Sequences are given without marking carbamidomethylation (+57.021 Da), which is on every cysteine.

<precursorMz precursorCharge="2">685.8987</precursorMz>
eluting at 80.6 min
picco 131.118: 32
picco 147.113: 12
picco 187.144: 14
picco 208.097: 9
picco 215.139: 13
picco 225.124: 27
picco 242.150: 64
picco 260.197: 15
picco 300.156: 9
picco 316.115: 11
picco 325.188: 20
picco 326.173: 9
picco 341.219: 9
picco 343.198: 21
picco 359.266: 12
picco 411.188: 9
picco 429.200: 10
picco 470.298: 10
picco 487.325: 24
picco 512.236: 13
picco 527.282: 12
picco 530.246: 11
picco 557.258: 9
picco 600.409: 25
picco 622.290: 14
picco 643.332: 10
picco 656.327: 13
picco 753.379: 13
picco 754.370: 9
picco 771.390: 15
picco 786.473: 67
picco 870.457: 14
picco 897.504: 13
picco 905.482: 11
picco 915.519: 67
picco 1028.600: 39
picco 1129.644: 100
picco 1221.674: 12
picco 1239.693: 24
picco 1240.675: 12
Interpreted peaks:
y1 147.113
y2 260.197
y3 359.266
y4 487.325
y5 600.409
y7 786.473
y8 915.519
y9 1028.600
y10 1129.644
b2 242.150
b3 343.198
b7 771.390
y4-NH3 470.298
y8-H2O 897.504
y11-H2O 1239.693
y11-NH3 1240.675
b2-NH3 225.124
b3-H2O 325.188
b3-NH3 326.173
b7-H2O 753.379
b7-NH3 754.370
internal-TL-CO 187.144
internal-TL 215.139
internal-LEG 300.156
internal-EGE 316.115
internal-IQV 341.219
internal-LEGE 429.200
Sequence: IQTLEGEIQVLK (prob. 0.99)
Molecular formula: C61H107N15O20 | Calculated monoisotopic mass: 1369.7817 Da | Bonds covered: 9 of 11 | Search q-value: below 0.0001 | Precursor neutral mass: 1369.783 Da

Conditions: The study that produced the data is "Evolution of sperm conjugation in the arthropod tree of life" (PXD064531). Proteins were subjected to digestion with trypsin. Mass spectrometer used: Orbitrap Fusion Lumos.